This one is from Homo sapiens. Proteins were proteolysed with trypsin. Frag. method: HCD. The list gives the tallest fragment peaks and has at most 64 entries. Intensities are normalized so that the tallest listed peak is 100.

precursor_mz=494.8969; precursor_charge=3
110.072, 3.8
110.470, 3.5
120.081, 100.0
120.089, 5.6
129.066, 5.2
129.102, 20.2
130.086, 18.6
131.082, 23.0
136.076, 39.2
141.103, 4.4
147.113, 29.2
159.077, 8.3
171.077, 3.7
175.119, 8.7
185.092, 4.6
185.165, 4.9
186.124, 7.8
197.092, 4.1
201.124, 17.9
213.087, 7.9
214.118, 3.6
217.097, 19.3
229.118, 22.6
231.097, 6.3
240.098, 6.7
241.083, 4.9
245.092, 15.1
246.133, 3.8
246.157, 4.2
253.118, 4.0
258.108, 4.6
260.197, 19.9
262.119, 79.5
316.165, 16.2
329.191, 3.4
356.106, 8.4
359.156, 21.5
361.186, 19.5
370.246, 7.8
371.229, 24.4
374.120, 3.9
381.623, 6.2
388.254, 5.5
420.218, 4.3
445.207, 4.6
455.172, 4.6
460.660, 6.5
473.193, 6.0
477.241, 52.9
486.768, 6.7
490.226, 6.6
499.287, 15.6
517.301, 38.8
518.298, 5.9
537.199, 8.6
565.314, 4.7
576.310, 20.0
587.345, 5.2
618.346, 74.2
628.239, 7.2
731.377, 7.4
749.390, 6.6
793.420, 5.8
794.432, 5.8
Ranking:
- FNVEEDMTEQIK, firm
Chemical formula: C63H99N15O24S
Theoretical neutral mass: 1481.6708 Da
Precursor mass error: -1.3 ppm
Intensity explained: 65%
Cleavages seen: 9 of 11
Source protein: S-adenosylmethionine-dependent nucleotide dehydratase RSAD2 (RSAD2, Q8WXG1)
Taxon: Homo sapiens
Residues whose order the peaks leave open: F1-N2, E5-D6
Explained peaks: y1 147.113; y2 260.197; y3 388.254; y4 517.301; y5 618.346; y6 749.390; b2 262.119; b3 361.186; b4 490.226; y1-H2O 129.102; y1-NH3 130.086; y3-H2O 370.246; y3-NH3 371.229; y4-H2O 499.287; y6-H2O 731.377; b2-NH3 245.092; int(NV-CO) 186.124; int(VE-CO) 201.124; int(TE-H2O) 213.087; int(NV) 214.118; int(VE) 229.118; int(TE) 231.097; int(EQ-H2O) 240.098; int(EQ) 258.108; int(EED-H2O) 356.106; int(TEQ) 359.156; int(EED) 374.120; F immonium 120.081